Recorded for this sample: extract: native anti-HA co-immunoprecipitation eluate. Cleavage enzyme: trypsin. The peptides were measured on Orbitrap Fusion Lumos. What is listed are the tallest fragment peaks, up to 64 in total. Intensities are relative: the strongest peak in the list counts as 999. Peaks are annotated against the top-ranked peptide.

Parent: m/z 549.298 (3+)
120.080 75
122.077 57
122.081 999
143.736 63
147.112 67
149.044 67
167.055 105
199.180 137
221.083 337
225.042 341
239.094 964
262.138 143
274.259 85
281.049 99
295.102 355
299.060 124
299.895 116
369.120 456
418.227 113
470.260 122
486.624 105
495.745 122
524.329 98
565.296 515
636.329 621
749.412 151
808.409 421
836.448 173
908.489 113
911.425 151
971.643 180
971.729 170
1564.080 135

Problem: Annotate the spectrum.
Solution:
120.080	immonium F
147.112	y(1)
199.180	a(2)
262.138	y(2)
418.227	y(4)
470.260	b(4)
565.296	y(5)
636.329	y(6)
749.412	y(7)
836.448	y(8)

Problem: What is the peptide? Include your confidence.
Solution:
* IINEPTAASLAFGVDK | 0.99

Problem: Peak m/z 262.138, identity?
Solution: m/z 262.138 is identified as y(2), representing the last 2 residues (DK), charge 1+.